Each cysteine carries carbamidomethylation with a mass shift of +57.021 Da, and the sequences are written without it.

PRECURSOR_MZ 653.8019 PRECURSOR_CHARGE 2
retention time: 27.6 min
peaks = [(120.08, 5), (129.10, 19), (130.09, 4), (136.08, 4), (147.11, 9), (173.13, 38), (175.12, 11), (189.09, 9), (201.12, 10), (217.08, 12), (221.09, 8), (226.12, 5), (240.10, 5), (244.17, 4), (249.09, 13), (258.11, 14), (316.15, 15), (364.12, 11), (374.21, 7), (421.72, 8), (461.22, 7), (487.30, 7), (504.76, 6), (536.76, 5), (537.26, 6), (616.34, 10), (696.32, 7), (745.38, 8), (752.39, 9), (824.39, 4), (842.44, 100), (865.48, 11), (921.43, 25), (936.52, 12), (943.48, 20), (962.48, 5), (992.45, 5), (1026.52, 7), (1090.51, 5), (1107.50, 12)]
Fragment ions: 175.12 y1, 374.21 y3, 487.30 y4, 616.34 y5, 745.38 y6, 842.44 y7, 421.72 y7²⁺, 943.48 y8, 1090.51 y9, 217.08 b2, 364.12 b3, 1026.52 y9-CH4SO, 536.76 y9-H2O²⁺, 189.09 a2, 221.09 M(+15.99)T-CO internal, 249.09 M(+15.99)T internal, 537.26 y9-H2O²⁺ 13C
Ranked matches:
  SEM(+15.99)TPEELAQR | high
Chemical formula: C52H87N15O22S
Theoretical neutral mass: 1305.5871 Da
Bonds covered: 8 of 10
Precursor neutral mass: 1305.589 Da

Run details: Recorded for this sample: organism: Dichocoenia stokesii; material: coral nubbin (tissue with skeleton). The proteins underwent trypsin digestion. Mass spectrometer: Orbitrap Fusion Lumos.